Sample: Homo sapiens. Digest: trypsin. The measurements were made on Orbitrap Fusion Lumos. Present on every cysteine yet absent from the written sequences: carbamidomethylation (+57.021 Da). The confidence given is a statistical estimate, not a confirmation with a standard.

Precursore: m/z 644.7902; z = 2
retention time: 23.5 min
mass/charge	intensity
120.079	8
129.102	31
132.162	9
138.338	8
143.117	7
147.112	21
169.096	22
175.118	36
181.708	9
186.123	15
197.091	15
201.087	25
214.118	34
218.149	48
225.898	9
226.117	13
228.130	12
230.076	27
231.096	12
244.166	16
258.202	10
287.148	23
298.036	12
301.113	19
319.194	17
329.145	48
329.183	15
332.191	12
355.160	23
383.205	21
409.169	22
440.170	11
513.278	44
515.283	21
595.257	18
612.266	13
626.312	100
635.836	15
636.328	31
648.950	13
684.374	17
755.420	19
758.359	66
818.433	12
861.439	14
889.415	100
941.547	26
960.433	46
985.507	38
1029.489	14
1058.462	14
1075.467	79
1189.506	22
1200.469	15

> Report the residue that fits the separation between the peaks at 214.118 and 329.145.
Gap 115.027: aspartate (D), residue mass 115.027.

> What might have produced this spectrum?
- VNDAMNMGHTAK [confident]

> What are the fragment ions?
129.102 y1-H2O+; 147.112 y1+; 186.123 a2+; 197.091 b2-NH3+; 214.118 b2+; 218.149 y2+; 230.076 internal ND; 301.113 internal NDA; 319.194 y3+; 329.145 b3+; 440.170 internal NMGH; 513.278 y5+; 595.257 y11++; 626.312 y6-H2O+; 758.359 y7+; 960.433 y9+; 1075.467 y10+; 1189.506 y11+